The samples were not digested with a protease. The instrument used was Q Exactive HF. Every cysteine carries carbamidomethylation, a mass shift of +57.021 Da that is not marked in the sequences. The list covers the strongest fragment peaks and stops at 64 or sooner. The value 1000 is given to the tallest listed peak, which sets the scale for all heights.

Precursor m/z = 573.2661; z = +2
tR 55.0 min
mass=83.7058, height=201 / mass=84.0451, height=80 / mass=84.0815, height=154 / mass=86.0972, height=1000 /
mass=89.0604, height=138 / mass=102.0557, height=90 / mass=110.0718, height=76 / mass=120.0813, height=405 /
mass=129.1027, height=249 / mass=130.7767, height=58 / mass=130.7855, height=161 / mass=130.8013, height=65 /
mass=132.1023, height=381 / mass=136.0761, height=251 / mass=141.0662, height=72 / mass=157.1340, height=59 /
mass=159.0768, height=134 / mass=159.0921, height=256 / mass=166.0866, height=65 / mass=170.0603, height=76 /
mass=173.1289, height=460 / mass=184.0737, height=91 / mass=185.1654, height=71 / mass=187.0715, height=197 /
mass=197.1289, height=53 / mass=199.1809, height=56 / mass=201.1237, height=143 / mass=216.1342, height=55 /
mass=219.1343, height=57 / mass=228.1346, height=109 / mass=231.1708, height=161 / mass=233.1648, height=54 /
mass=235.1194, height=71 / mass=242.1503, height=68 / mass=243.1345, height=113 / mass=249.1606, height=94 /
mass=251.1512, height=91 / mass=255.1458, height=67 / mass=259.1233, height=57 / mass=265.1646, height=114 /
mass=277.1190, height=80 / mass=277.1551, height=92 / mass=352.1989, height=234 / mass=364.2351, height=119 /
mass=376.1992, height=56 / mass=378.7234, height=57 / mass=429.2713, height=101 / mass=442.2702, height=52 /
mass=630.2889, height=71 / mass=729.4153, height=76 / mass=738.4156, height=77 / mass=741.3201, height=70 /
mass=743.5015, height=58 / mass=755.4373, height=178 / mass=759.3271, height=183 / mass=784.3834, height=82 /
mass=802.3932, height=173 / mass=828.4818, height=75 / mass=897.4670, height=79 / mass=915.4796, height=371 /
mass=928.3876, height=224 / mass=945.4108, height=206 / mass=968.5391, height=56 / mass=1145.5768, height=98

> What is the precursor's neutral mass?
It comes to 1144.518 Da, via (m/z − 1.00728) × 2.

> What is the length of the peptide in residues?
It has 9 residues.

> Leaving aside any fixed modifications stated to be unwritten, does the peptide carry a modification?
Negative.

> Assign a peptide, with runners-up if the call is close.
SLWEDYPHV, very strong, 99%

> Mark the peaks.
255.1458 -> y2, 352.1989 -> y3, 630.2889 -> y5, 759.3271 -> y6, 945.4108 -> y7, 201.1237 -> b2, 741.3201 -> y6-18, 173.1289 -> a2, 84.0451 -> Imm-E-18, 86.0972 -> Imm-L/I, 102.0557 -> Imm-E, 110.0718 -> Imm-H, 136.0761 -> Imm-Y, 159.0921 -> Imm-W

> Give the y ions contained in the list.
y2, y3, y5, y6 and y7.